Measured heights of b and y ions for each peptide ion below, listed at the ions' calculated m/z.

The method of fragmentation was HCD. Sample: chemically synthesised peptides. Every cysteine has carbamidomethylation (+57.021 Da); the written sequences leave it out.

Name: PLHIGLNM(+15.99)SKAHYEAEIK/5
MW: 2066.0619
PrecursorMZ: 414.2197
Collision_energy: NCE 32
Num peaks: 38
147.113 859 y1
174.605 150 b3²⁺
211.144 90 b2
231.147 20 b4²⁺
259.658 140 b5²⁺
260.197 959 y2
316.200 80 b6²⁺
348.203 999 b3
373.221 320 b7²⁺
376.695 50 y6²⁺
392.540 10 y10³⁺
439.236 120 b12³⁺
445.224 120 y7²⁺
446.739 60 b8²⁺
460.277 500 y4
461.287 250 b4
479.566 40 y12³⁺
480.743 80 y8²⁺
490.255 60 b9²⁺
493.591 50 b13³⁺
518.309 320 b5
536.268 70 y14³⁺
536.605 150 b14³⁺
544.790 80 y9²⁺
560.284 60 b15³⁺
588.306 160 y10²⁺
589.319 400 y5
631.393 200 b6
658.351 210 b12²⁺
661.824 60 y11²⁺
718.846 50 y12²⁺
745.436 140 b7
752.383 220 y6
803.898 20 y14²⁺
804.404 20 b14²⁺
889.441 100 y7
960.479 90 y8
1175.605 20 y10

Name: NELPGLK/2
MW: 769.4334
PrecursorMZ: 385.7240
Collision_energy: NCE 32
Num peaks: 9
147.113 110 y1
207.639 50 y4²⁺
244.093 140 b2
260.197 90 y2
317.218 140 y3
357.177 30 b3
414.271 999 y4
527.355 170 y5
656.398 30 y6

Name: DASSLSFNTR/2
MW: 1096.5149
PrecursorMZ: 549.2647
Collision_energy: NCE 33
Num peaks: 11
175.119 80 y1
187.071 340 b2
274.103 80 b3
276.167 30 y2
361.135 20 b4
390.210 80 y3
537.278 250 y4
624.310 999 y5
737.394 370 y6
824.426 370 y7
911.458 380 y8